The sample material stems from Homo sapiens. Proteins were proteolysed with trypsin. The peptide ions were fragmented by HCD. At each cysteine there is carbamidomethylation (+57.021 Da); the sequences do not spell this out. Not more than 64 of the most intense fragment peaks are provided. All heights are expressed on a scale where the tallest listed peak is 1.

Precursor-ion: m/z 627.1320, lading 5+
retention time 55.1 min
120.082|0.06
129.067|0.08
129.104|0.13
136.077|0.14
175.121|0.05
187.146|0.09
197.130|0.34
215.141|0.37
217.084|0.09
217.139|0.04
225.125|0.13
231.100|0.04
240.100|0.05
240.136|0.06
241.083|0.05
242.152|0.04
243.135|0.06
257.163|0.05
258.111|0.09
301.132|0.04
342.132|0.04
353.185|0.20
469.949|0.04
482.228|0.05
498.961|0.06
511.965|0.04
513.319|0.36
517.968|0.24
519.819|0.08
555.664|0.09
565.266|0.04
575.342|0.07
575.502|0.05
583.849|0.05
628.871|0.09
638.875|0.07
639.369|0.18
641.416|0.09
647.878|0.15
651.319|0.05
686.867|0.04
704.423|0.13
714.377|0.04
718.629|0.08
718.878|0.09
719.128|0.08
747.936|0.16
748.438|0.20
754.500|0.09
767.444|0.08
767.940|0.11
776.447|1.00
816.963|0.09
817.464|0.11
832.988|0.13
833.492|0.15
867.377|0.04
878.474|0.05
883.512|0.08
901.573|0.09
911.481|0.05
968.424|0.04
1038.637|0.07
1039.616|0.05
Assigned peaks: 175.121 (y_1 +R), 513.319 (y_4 +PLQ), 257.163 (y_4^2+), 641.416 (y_5 +K), 754.500 (y_6 +L), 901.573 (y_7 +F), 1038.637 (y_8 +H), 519.819 (y_8^2+), 583.849 (y_9^2+ +Q), 647.878 (y_10^2+ +Q), 704.423 (y_11^2+ +I), 469.949 (y_11^3+), 747.936 (y_12^2+ +S), 498.961 (y_12^3+), 776.447 (y_13^2+ +G), 517.968 (y_13^3+), 832.988 (y_14^2+ +L), 555.664 (y_14^3+), 883.512 (y_15^2+ +T), 243.135 (b_2 +EI), 639.369 (y_10-NH3^2+), 767.444 (y_13-H2O^2+), 767.940 (y_13-NH3^2+), 225.125 (b_2-H2O), 353.185 (b_3-H2O), 482.228 (b_4-H2O), 215.141 (a_2), 217.084 (internal-TD), 231.100 (internal-Q[Deamidated]T), 242.152 (internal-IQ), 258.111 (internal-QQ[Deamidated]), 120.082 (immonium F), 136.077 (immonium Y), 748.438 (y_12^2+ iso1), 833.492 (y_14^2+ iso1)
Best match: EIQQ[Deamidated]TEEKYTDTLGSIQQHFLKPLQR
Probability: 60%
Competing matches: EIQQTEEKYTDTLGSIQQHFLKPLQR at M+1 (confidence 35%)
Source protein: Proto-oncogene vav (VAV1, P15498) | Position in protein: 201-226